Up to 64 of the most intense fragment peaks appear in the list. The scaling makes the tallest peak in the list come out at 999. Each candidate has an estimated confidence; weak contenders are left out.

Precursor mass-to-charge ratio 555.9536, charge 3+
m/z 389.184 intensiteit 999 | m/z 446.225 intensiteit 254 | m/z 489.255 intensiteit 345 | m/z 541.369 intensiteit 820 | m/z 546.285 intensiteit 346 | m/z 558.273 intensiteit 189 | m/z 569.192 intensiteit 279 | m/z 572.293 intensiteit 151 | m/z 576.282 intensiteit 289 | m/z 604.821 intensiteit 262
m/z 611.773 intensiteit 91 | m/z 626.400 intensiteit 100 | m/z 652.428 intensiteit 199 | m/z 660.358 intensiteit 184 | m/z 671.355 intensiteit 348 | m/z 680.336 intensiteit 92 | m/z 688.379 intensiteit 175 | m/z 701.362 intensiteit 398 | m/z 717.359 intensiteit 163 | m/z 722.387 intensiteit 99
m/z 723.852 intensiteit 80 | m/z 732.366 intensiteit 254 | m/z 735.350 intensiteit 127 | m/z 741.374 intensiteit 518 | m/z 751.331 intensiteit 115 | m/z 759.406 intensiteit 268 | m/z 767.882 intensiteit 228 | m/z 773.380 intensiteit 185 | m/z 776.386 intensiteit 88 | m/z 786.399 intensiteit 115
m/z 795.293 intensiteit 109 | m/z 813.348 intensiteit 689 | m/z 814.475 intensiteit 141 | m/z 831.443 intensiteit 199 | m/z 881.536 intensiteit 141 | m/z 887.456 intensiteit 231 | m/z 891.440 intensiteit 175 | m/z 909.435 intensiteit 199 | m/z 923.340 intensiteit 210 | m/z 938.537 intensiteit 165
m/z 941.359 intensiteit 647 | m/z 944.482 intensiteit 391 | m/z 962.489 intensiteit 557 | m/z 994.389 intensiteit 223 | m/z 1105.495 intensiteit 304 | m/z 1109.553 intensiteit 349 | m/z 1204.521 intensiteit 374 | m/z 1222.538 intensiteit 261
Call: LASGEVFGPDQPIALK with an aluminium ion in place of three protons (+23.958 Da); the site is not settled
Certainty: 40%
Annotation:
m/z 389.184 intensiteit 999 ? | m/z 446.225 intensiteit 254 ? | m/z 489.255 intensiteit 345 ? | m/z 541.369 intensiteit 820 y5 | m/z 546.285 intensiteit 346 y10-H2O++ | m/z 558.273 intensiteit 189 ? | m/z 569.192 intensiteit 279 ? | m/z 572.293 intensiteit 151 ? | m/z 576.282 intensiteit 289 ? | m/z 604.821 intensiteit 262 y11++
m/z 611.773 intensiteit 91 ? | m/z 626.400 intensiteit 100 ? | m/z 652.428 intensiteit 199 ? | m/z 660.358 intensiteit 184 ? | m/z 671.355 intensiteit 348 ? | m/z 680.336 intensiteit 92 ? | m/z 688.379 intensiteit 175 ? | m/z 701.362 intensiteit 398 ? | m/z 717.359 intensiteit 163 ? | m/z 722.387 intensiteit 99 ?
m/z 723.852 intensiteit 80 ? | m/z 732.366 intensiteit 254 y14-H2O++ | m/z 735.350 intensiteit 127 ? | m/z 741.374 intensiteit 518 y14++ | m/z 751.331 intensiteit 115 ? | m/z 759.406 intensiteit 268 ? | m/z 767.882 intensiteit 228 y15-H2O++ | m/z 773.380 intensiteit 185 ? | m/z 776.386 intensiteit 88 ? | m/z 786.399 intensiteit 115 ?
m/z 795.293 intensiteit 109 ? | m/z 813.348 intensiteit 689 ? | m/z 814.475 intensiteit 141 ? | m/z 831.443 intensiteit 199 ? | m/z 881.536 intensiteit 141 ? | m/z 887.456 intensiteit 231 y8-H2O | m/z 891.440 intensiteit 175 ? | m/z 909.435 intensiteit 199 ? | m/z 923.340 intensiteit 210 ? | m/z 938.537 intensiteit 165 ?
m/z 941.359 intensiteit 647 ? | m/z 944.482 intensiteit 391 y9-H2O | m/z 962.489 intensiteit 557 y9 | m/z 994.389 intensiteit 223 ? | m/z 1105.495 intensiteit 304 ? | m/z 1109.553 intensiteit 349 y10 | m/z 1204.521 intensiteit 374 b12-H2O | m/z 1222.538 intensiteit 261 b12

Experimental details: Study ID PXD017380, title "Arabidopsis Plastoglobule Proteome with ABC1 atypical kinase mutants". Origin (species): Arabidopsis thaliana. Recorded for this sample: strain: Col-0; time: 2.5 weeks growth; medium: soil, 16 hour photoperiod. Proteolytic enzyme: trypsin. Instrument: Q Exactive.